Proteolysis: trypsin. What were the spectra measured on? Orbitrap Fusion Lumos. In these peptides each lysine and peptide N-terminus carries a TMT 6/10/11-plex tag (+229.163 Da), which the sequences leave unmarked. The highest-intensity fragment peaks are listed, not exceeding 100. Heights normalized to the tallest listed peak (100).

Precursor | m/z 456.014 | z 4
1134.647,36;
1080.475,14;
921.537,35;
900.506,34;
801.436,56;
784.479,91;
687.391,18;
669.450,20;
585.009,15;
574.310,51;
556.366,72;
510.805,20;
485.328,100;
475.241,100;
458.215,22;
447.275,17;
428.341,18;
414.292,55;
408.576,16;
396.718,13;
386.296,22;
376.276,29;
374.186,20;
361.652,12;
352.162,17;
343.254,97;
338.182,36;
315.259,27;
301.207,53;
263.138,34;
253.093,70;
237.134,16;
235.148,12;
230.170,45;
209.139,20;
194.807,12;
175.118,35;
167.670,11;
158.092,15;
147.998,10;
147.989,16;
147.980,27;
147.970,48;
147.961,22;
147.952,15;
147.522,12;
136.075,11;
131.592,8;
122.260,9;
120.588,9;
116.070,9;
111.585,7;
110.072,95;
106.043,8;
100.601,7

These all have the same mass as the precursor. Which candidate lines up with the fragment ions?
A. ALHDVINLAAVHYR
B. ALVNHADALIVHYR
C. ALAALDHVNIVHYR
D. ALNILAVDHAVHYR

(C)

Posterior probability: 99%
Peak identities: 110.072 H immonium, 136.075 Y immonium, 158.092 y1-NH3, 175.118 y1, 209.139 int HV-CO, 230.170 whole tag, 237.134 int HV, 253.093 int DH, 301.207 b1, 338.182 y2, 352.162 int DHV, 386.296 a2, 414.292 b2, 458.215 y3-NH3, 475.241 y3, 485.328 b3, 510.805 b8 2+, 556.366 b4, 574.310 y4, 669.450 b5, 687.391 y5, 784.479 b6, 801.436 y6, 900.506 y7, 921.537 b7, 1134.647 b9